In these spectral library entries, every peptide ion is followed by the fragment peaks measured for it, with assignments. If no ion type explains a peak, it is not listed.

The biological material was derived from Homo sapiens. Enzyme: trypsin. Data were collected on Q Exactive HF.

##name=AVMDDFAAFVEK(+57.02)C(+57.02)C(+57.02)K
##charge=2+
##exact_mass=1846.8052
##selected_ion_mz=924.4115
Product m/z;rel_int;Annotation
129.102;35;y1-H2O
130.086;14;y1-NH3
143.118;65;a2
147.113;19;y1
171.113;55;b2
219.113;10;int. FA
247.074;12;int. MD
263.103;10;int. DF
290.148;10;int. FAA
307.143;15;y2
318.180;13;int. AFV
334.139;25;int. DFA
362.101;61;int. MDD
378.129;10;int. DDF
405.175;13;int. DFAA
417.176;9;b4
449.166;24;y3-H2O
467.173;35;y3
532.206;16;b5
652.291;58;y4
750.311;10;b7
763.320;14;y5-H2O
781.331;72;y5
821.352;9;b8
839.357;15;y13 2+
880.401;66;y6
1027.468;95;y7
1098.504;100;y8
1169.544;81;y9
1316.615;28;y10
1431.645;16;y11
1546.665;19;y12
1677.709;14;y13
//
Probability: 0.90